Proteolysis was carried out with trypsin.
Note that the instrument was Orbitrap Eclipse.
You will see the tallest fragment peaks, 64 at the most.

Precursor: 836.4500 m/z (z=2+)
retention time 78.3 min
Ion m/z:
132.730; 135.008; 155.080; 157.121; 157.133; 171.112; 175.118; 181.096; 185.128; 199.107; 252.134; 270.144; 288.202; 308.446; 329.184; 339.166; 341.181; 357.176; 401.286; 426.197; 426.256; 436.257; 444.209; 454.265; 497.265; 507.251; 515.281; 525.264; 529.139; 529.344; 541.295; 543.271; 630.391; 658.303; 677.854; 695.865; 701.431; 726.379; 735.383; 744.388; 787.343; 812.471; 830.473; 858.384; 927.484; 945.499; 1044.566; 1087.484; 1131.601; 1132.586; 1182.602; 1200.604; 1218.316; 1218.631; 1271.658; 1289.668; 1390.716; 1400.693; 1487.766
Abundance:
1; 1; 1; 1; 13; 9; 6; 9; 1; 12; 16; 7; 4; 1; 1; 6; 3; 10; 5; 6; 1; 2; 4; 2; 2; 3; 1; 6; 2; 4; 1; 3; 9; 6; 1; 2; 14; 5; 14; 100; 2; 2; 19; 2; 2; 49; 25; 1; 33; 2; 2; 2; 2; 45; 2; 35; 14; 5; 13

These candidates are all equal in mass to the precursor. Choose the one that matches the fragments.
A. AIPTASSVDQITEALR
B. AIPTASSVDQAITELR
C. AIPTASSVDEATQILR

Chosen: C (AIPTASSVDEATQILR). Matches (b and y ions) = 15 for A, 15 for B and 19 for C.

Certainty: almost certain
Peak annotations: 157.133 a2; 171.112 PT-28 internal; 175.118 y1; 181.096 PT-18 internal; 185.128 b2; 199.107 PT internal; 252.134 PTA-18 internal; 270.144 PTA internal; 288.202 y2; 357.176 PTAS internal; 401.286 y3; 436.257 b5-18; 444.209 PTASS internal; 454.265 b5; 529.344 y4; 541.295 b6; 630.391 y5; 695.865 y13(2+); 701.431 y6; 735.383 y14-18(2+); 744.388 y14(2+); 830.473 y7; 927.484 y8-18; 945.499 y8; 1044.566 y9; 1131.601 y10; 1218.631 y11; 1271.658 y12-18; 1289.668 y12; 1390.716 y13; 1487.766 y14